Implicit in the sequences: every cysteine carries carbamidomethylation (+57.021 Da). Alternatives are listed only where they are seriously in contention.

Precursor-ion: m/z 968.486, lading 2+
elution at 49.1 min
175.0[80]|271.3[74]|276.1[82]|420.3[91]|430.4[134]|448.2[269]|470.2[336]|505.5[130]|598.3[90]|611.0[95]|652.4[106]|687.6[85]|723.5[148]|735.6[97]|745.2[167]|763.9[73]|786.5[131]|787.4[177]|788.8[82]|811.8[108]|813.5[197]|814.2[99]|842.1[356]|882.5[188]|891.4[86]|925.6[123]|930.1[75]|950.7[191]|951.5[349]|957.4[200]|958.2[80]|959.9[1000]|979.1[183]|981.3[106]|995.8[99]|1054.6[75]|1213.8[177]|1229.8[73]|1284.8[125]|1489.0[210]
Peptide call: GPVGHGFASMLGQVQGHTR, very high
Mods: none | Bond coverage: 12 of 18 | Organism: Methylorubrum extorquens | Order not fixed by the main ion series: G1-V3, S9-M10, G12-V14, G16-H17
Identified fragments: 959.9 = precursor-H2O^2+ | 842.1 = y16^2+ | 470.2 = y4 | 448.2 = b5 | 1489.0 = y14 | 813.5 = y15^2+ | 882.5 = y8 | 1213.8 = y11 | 745.2 = y14^2+ | 723.5 = b8 | 430.4 = b5-H2O | 505.5 = b6 | 1284.8 = y12 | 652.4 = b7 | 995.8 = y9 | 420.3 = a5 | 598.3 = y5 | 276.1 = y2 | 175.0 = y1 | 1054.6 = b11

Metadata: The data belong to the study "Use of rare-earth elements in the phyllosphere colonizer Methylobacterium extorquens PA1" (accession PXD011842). Organism(s): Methylorubrum extorquens PA1. Experimental condition: strain: PA1; material: bacterial cells. Proteins were digested with trypsin. The peptide ions were fragmented by HCD; the mass spectrometer was Orbitrap Fusion. Fragment tolerance: 0.5 m/z.